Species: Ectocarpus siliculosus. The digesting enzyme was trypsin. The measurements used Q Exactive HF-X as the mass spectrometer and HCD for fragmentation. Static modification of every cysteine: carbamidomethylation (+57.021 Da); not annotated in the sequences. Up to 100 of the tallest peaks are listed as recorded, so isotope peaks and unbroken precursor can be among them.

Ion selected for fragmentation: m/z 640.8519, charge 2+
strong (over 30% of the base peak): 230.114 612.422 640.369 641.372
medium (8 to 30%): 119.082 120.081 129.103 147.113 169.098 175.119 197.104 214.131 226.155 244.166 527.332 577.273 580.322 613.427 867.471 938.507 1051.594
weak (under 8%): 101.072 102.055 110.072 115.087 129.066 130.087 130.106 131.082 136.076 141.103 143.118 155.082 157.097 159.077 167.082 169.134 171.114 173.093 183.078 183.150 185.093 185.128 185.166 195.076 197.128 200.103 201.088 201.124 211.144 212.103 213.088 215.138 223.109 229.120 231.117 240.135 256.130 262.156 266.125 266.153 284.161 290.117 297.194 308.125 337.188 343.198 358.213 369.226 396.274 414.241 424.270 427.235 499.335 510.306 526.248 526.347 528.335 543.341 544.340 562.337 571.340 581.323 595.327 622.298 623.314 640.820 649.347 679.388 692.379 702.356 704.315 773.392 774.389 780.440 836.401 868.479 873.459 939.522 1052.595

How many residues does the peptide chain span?
Number of residues: 12.

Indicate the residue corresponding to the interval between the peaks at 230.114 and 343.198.
The gap amounts to 113.084; the matching residue is leucine or isoleucine (L/I) at residue mass 113.084.

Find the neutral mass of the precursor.
1279.689 Da, i.e. (m/z − 1.00728) × 2.

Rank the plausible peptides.
TQLASTVPNPPR - firm

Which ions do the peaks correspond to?
imm(Q)	101.072
y1	175.119
b2-H2O	212.103
b2-NH3	213.088
b2	230.114
b2 isotope	231.117
b3	343.198
y3	369.226
y5	580.322
y5 isotope	581.323
y6	679.388
y7	780.440
y8	867.471
y8 isotope	868.479
y9	938.507
y10	1051.594
y10 isotope	1052.595

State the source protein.
3-hydroxyacyl-CoA dehydrogenase (Esi_0053_0040, D8LPQ4), residues 204 to 215.

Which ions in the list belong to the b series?
b2 and b3.

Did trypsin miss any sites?
None were missed.

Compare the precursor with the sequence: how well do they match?
theoretical_mz=640.8515; error=+0.6 ppm.